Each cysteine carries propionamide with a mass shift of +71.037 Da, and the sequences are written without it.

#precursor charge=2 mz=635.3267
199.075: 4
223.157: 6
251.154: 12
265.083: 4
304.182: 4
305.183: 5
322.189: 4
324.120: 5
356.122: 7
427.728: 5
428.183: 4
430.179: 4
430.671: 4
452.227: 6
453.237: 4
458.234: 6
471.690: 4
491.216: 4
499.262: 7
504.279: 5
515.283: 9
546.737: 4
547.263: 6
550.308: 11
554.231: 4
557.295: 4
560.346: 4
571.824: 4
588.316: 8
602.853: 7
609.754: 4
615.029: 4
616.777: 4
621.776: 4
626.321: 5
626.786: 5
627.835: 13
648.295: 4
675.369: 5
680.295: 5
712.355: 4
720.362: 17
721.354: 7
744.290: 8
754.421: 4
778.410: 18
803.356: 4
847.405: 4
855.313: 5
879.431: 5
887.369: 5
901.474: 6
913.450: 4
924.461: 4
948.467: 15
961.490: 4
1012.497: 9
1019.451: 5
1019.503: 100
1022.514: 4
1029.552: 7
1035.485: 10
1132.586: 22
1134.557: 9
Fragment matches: 504.28 (y4+) | 720.36 (y6+) | 948.47 (y8+) | 1019.50 (y9+) | 1132.59 (y10+) | 251.15 (b2+) | 322.19 (b3+) | 550.31 (b5+) | 304.18 (b3-H2O+) | 223.16 (a2+) | 626.32 (precursor-H2O++)
Proposed sequence: HIAEVSQ[Deamidated]EVTR
Confidence: 0.95
Modifications: deamidation on Q7
Elemental formula: C53H88N16O20
Calculated monoisotopic mass: 1268.6361 Da
Backbone bonds with an ion: 5 of 10
From protein: Syntaxin-binding protein 1 (STXBP1, P61764)
Residues: 295-305
Precursor neutral mass: 1268.639 Da
Order not fixed by the main ion series: E4-V5, S6-Q7, E8-R11

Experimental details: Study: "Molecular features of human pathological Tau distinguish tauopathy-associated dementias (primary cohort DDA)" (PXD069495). The sample under study is from Homo sapiens. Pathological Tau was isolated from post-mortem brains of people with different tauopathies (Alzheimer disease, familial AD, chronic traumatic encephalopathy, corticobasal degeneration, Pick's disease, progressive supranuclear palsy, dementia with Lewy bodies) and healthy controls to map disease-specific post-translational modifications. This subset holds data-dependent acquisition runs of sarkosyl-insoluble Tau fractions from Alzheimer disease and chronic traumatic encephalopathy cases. Recorded for this sample: material: cerebral cortex; clinical group: Alzheimer disease; extract: sarkosyl-insoluble fraction. Protease for the digest: trypsin. Recorded on timsTOF Pro.